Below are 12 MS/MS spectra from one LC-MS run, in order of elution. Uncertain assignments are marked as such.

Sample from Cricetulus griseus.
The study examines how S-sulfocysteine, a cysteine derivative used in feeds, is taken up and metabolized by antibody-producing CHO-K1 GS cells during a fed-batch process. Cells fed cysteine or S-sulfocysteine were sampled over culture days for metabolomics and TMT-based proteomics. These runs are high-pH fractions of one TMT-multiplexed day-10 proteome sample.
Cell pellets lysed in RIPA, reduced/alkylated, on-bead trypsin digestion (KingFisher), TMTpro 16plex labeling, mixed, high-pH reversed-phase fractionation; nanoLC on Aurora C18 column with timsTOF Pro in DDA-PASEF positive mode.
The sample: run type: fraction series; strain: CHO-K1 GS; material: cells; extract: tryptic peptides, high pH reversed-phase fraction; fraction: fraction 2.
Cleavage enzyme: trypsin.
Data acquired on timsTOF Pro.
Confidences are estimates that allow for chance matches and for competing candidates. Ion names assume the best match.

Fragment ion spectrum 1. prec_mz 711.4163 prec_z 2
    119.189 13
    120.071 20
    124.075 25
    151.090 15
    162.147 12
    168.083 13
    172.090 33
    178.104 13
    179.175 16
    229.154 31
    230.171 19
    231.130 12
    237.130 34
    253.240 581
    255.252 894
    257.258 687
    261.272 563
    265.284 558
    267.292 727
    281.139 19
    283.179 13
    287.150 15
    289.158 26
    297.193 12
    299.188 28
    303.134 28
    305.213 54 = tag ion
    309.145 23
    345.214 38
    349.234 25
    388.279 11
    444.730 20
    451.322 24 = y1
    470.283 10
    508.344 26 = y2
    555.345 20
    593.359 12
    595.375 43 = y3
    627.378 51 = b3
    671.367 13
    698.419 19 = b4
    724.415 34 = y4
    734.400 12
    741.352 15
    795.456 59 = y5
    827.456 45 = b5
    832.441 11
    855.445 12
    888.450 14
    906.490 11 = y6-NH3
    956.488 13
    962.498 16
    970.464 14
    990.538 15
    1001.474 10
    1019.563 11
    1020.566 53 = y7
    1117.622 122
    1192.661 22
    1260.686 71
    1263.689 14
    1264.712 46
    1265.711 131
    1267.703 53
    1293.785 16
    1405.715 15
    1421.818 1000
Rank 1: (tmtpro)-PPQAESGK(tmtpro), 90%
Theoretical neutral mass: 1420.8171 Da
Termini: one end was not made by the enzyme

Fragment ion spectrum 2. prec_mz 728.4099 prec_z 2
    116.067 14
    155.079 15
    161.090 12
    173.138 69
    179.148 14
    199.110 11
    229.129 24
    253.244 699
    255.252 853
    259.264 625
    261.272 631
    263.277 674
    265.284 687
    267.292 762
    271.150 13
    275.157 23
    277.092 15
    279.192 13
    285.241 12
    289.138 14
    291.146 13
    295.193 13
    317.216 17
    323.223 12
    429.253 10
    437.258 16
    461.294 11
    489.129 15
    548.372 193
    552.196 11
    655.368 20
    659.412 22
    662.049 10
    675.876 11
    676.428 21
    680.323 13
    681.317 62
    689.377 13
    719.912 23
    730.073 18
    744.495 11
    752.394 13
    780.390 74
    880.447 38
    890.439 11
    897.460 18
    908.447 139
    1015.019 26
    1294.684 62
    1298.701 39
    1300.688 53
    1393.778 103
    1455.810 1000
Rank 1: none found

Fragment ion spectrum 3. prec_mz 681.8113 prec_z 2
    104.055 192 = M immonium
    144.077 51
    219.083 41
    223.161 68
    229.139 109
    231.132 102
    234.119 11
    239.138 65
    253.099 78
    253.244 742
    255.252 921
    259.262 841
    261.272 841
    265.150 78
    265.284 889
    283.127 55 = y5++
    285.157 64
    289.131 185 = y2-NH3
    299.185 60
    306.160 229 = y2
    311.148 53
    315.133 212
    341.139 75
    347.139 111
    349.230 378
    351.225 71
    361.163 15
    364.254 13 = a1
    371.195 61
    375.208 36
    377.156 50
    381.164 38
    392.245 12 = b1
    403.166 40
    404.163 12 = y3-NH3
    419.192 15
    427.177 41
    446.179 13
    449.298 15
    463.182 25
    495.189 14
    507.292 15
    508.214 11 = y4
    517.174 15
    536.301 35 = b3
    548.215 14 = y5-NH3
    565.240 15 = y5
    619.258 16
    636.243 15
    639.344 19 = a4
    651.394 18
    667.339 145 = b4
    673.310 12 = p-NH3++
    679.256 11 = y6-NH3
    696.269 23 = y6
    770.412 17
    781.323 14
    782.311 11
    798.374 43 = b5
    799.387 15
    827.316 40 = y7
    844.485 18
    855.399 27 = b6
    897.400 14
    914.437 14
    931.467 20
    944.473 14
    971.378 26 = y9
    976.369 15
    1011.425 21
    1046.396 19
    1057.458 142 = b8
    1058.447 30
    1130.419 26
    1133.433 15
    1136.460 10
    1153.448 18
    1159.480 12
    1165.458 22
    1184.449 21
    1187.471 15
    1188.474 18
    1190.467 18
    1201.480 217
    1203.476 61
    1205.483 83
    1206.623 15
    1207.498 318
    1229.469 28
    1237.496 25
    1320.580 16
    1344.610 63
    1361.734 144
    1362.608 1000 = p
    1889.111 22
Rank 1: (tmtpro)-SGSMMGSDMR, 75%

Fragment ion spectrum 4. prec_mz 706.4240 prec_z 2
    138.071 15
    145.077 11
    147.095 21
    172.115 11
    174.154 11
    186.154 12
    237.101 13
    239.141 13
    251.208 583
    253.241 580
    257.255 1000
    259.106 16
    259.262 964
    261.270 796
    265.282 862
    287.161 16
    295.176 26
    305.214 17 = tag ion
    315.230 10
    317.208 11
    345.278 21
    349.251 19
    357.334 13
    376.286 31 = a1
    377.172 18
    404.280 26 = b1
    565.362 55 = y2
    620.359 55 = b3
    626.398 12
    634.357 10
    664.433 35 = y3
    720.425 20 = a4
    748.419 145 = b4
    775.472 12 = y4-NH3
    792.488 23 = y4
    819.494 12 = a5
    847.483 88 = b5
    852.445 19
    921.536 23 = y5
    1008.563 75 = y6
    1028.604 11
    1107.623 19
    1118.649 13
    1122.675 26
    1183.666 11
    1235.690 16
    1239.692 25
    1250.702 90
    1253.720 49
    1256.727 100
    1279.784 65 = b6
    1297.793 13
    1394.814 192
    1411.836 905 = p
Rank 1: (tmtpro)-VSEQVK(tmtpro)N, 90%
Theoretical neutral mass: 1410.8328 Da
Termini: one end was not made by the enzyme

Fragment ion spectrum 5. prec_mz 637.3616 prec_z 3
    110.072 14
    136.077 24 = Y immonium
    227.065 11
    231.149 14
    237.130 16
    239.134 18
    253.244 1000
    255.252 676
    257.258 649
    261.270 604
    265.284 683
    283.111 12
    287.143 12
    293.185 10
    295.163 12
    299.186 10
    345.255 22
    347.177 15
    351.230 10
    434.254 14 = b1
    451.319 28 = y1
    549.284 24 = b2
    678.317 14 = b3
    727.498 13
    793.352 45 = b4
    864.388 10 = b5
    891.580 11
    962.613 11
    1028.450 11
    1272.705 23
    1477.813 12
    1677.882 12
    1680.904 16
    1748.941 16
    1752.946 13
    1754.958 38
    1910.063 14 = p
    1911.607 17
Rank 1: (tmtpro)-EDEDAYK(tmtpro)K(tmtpro), 90%
Theoretical neutral mass: 1909.0614 Da
Termini: one end was not made by the enzyme

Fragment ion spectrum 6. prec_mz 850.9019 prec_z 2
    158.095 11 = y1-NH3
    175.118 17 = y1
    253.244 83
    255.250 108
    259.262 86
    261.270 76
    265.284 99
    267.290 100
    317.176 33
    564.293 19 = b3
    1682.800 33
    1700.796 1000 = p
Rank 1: (tmtpro)-SGDTGAGC(cam)WSVSGR, 60%

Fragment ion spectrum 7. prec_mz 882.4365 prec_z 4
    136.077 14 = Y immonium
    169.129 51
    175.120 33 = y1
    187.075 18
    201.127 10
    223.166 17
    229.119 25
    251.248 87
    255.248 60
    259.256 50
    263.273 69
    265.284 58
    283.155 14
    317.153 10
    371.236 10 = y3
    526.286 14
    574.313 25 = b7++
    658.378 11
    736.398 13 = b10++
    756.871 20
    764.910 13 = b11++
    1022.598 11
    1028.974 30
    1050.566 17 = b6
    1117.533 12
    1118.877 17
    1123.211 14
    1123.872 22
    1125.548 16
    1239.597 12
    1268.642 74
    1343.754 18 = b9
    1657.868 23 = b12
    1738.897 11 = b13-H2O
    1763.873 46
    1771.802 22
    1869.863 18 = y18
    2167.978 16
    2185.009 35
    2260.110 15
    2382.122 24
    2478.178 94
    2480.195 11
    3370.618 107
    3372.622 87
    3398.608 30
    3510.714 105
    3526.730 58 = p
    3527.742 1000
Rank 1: (tmtpro)-RPQYSNPPVQGEVM(ox)EGADN(-nh3)QGAGEQGRPVR, 10%; else (tmtpro)-RPQYSNPPVQGEVM(ox)EGADNQGAGEQ(-nh3)GRPVR, 5%; else (tmtpro)-RPQYSNPPVQGEVM(ox)EGADNQ(-nh3)GAGEQGRPVR, 5%
Positional isomers that this scan does not fully resolve.

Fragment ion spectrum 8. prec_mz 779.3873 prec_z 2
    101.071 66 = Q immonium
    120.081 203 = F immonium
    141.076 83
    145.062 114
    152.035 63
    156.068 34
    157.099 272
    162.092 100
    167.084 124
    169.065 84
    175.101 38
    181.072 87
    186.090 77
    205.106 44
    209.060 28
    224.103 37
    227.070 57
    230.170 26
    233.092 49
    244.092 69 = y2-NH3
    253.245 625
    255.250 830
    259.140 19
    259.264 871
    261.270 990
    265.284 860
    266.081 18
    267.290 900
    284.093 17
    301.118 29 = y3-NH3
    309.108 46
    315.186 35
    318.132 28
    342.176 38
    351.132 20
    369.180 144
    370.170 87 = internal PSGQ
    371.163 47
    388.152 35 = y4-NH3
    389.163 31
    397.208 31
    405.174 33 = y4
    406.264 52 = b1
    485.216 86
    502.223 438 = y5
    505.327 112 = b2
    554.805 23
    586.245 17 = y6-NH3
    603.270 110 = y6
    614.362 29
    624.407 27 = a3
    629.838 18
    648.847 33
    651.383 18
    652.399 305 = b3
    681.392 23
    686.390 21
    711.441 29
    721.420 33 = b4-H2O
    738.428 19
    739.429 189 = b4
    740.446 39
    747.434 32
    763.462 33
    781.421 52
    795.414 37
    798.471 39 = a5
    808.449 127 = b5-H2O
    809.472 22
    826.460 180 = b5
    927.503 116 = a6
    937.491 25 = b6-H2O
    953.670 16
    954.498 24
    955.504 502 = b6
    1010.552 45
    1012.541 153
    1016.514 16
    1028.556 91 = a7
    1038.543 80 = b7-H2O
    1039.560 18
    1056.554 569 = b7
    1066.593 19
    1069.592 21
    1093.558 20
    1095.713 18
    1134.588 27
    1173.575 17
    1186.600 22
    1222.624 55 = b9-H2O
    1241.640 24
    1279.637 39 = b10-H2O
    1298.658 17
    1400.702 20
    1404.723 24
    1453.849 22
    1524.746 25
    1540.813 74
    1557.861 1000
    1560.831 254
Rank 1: (tmtpro)-TVFSSETPSGQN, 99%
Theoretical neutral mass: 1556.7643 Da
Termini: one end was not made by the enzyme

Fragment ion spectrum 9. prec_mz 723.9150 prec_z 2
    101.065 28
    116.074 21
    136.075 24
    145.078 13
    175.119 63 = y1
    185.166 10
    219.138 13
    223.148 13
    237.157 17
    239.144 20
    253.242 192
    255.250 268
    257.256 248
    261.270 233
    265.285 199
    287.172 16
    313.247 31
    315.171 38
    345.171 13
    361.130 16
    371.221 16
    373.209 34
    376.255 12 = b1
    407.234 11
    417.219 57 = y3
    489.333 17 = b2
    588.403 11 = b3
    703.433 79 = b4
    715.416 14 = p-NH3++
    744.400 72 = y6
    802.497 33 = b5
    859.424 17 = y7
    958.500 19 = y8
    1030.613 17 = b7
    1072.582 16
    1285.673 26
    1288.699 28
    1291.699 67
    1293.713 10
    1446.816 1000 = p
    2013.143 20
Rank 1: (tmtpro)-AIVDVIDQNR, 90%
Theoretical neutral mass: 1445.8163 Da
Termini: one end was not made by the enzyme

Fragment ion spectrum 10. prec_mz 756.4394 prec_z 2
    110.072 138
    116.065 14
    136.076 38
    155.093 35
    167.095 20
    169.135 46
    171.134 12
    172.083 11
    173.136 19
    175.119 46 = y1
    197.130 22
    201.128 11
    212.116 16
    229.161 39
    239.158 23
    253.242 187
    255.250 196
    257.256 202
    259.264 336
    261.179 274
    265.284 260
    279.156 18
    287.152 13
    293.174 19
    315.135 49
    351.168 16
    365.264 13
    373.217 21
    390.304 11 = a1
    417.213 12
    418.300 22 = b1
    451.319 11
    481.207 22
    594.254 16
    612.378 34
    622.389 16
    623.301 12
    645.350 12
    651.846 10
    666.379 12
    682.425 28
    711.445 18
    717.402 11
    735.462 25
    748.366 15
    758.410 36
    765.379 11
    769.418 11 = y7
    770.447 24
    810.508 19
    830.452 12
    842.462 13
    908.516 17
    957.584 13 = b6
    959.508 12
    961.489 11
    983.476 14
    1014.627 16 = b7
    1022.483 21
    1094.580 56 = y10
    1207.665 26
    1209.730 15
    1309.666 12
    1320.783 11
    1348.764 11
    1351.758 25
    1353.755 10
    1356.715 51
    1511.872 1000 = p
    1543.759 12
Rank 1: (tmtpro)-LPVETLGPEPR, 50%

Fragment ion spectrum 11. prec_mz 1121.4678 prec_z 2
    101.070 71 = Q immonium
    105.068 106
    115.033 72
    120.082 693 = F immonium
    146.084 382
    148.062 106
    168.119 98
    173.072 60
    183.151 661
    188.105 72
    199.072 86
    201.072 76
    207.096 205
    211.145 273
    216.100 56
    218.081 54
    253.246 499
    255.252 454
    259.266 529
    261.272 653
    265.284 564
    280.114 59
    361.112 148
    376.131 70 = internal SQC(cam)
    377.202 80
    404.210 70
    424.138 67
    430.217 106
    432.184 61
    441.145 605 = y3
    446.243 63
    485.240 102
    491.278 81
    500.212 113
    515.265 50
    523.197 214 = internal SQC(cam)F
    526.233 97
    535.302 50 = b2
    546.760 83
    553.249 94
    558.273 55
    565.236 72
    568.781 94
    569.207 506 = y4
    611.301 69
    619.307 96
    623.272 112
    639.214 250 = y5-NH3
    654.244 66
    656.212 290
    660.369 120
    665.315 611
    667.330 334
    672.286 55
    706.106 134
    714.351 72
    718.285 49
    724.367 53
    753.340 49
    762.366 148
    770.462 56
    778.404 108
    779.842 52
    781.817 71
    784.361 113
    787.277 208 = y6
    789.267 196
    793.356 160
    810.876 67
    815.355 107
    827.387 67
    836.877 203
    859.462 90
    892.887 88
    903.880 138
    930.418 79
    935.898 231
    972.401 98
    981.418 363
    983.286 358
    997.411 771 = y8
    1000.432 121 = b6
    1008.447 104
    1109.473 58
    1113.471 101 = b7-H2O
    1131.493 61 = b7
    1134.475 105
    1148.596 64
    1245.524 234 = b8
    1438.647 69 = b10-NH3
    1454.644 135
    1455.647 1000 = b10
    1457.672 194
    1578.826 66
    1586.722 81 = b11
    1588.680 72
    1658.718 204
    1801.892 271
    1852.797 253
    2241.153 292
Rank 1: (tmtpro)-ETMC(cam)SSMNPIMSQC(cam)FD, 99%
Theoretical neutral mass: 2240.9205 Da
Termini: one end was not made by the enzyme

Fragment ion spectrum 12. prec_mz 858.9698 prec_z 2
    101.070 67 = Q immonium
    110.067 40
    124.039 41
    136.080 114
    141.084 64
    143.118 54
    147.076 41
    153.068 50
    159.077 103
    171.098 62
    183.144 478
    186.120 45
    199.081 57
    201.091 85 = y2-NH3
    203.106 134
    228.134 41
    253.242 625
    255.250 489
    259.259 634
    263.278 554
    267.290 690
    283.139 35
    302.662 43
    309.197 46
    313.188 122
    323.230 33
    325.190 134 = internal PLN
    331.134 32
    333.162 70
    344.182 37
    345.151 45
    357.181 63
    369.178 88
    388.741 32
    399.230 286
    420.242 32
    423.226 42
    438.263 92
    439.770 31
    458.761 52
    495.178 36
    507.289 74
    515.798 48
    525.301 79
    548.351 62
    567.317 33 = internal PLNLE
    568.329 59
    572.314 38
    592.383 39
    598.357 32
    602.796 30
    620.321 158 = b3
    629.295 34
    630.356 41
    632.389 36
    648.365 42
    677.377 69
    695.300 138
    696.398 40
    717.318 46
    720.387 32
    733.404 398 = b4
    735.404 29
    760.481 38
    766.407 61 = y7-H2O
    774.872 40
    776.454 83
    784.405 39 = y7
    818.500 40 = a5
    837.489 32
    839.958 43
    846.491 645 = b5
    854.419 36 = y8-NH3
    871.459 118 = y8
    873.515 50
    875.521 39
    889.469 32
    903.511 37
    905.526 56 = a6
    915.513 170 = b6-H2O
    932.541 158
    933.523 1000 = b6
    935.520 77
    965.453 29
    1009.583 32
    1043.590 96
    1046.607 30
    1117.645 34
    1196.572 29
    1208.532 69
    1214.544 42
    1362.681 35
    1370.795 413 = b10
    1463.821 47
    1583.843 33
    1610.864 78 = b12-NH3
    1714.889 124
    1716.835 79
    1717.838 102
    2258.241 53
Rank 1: (tmtpro)-GEELLSPLNLEQA, 40%